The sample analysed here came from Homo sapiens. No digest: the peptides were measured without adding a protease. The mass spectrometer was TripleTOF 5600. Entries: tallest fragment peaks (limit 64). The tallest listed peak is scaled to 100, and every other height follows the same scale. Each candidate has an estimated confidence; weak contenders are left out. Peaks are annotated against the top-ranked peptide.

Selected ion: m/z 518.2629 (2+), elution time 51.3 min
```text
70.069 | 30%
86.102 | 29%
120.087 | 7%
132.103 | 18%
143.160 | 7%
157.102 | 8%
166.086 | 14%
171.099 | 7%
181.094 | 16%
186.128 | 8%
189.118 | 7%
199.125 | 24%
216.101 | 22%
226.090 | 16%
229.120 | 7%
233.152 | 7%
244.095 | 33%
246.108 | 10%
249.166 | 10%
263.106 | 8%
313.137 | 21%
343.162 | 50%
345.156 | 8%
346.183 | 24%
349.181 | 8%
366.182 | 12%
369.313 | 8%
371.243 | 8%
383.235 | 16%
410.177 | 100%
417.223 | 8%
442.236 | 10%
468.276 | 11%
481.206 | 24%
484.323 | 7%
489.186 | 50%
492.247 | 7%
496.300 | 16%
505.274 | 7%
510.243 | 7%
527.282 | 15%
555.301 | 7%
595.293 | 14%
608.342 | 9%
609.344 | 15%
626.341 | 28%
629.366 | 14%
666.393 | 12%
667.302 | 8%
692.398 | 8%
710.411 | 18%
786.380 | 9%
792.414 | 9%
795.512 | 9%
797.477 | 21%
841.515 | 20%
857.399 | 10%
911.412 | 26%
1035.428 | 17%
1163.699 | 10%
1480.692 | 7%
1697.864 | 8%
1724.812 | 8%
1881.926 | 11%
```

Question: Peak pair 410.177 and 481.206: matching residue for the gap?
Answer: Observed difference: 71.029. Matching residue: alanine (A). Residue mass: 71.037.

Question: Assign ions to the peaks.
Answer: 166.09 -> y1 | 410.18 -> y3 | 481.21 -> y4 | 244.10 -> b2 | 343.16 -> b3 | 442.24 -> b4 | 626.34 -> b6 | 629.37 -> y6-CH4SO | 608.34 -> b6-H2O | 216.10 -> a2

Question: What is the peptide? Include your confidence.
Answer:
  NEVVLAPM(ox)F [0.99]

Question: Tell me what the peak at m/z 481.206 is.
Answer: What appears at m/z 481.206 is y4, namely the last 4 residues (APMF), charge 1+.

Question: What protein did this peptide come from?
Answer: LIM domain kinase 2 (LIMK2, P53671), residues 126 to 134.